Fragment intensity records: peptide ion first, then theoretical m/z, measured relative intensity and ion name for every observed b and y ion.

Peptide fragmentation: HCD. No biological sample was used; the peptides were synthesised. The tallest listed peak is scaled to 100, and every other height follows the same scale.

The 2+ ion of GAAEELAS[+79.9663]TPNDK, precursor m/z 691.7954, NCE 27
129.066 21 b2
147.113 22 y1
200.103 51 b3
262.140 12 y2
329.146 47 b4
458.188 30 b5
463.205 11 y8²⁺
473.235 100 y4
571.272 33 b6
574.283 34 y5
642.309 35 b7
741.281 59 y6
925.403 60 y8
1054.445 30 y9
1183.488 13 y10

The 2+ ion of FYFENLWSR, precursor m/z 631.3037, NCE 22
175.119 4 y1
262.151 13 y2
311.139 55 b2
448.230 22 y3
458.207 8 b3
476.238 16 y7²⁺
557.769 9 y8²⁺
561.314 7 y4
587.250 5 b4
675.357 19 y5
701.293 2 b5
804.400 27 y6
814.377 5 b6
951.468 100 y7
1000.456 2 b7
1114.532 8 y8

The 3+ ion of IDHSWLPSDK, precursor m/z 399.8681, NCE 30
147.113 15 y1
223.616 28 y4²⁺
229.118 1 b2
262.140 25 y2
320.148 5 b5²⁺
349.172 41 y3
366.177 11 b3
425.216 2 b7²⁺
446.225 100 y4
453.209 15 b4
485.243 1 y8²⁺
559.309 4 y5
639.289 21 b5
745.388 1 y6
752.373 2 b6
832.420 3 y7

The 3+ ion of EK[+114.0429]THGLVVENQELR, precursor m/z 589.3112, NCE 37
175.119 32 y1
288.203 41 y2
305.651 2 b4²⁺
334.162 6 b5²⁺
372.188 3 b2
390.704 7 b6²⁺
417.246 35 y3
440.238 4 b7²⁺
473.235 2 b3
545.304 25 y4
610.294 5 b4
647.349 4 y11²⁺
659.347 79 y5
667.316 15 b5
780.400 25 b6
788.390 100 y6
879.468 18 b7
887.458 68 y7
978.537 5 b8
986.527 23 y8
1099.611 5 y9
1156.632 10 y10